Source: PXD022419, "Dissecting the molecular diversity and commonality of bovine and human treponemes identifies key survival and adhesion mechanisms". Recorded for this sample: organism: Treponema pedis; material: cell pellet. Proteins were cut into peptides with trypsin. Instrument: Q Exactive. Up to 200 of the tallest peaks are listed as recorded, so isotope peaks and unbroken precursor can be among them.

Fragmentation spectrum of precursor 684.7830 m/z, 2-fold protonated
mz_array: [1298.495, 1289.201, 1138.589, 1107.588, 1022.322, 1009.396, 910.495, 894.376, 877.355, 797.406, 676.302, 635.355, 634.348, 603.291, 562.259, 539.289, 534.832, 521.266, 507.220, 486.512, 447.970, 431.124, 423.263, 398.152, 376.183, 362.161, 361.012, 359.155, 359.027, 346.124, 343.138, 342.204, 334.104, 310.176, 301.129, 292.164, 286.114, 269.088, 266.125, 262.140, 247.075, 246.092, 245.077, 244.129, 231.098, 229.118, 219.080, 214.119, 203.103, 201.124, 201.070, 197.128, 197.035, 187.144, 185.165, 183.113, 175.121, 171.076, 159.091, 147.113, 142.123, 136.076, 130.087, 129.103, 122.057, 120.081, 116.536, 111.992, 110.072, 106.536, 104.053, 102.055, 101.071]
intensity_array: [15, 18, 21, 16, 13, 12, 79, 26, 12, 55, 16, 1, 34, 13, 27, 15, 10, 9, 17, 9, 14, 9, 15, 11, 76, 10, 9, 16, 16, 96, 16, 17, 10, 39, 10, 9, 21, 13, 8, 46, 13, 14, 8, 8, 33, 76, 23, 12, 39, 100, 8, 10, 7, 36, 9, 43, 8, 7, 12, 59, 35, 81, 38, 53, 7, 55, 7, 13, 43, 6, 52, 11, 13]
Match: IDMDSMNWNDK
P(correct): 0.99
Molecular formula: C56H85N15O21S2; Theoretical neutral mass: 1367.5486 Da; Share of listed intensity explained: 35%; Bond coverage: 8 of 10; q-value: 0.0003; Residues whose order the peaks leave open: I1-D2, S5-M6
Fragment matches: y1 (147.113), y2 (262.140), y3 (376.183), y4 (562.259), y5 (676.302), y7 (894.376), y8 (1009.396), b2 (229.118), y1-H2O (129.103), y1-NH3 (130.087), y2-H2O (244.129), y3-NH3 (359.155), y7-NH3 (877.355), a2 (201.124), internal MDS (334.104), M immonium (104.053), W immonium (159.091)
Another precursor seems to contribute: TEDIIYLTSTGR, 2+, precursor 684.86. Ions: b2 (231.098), b3 (346.124), y5 (521.266), y6 (634.348), y8 (910.495)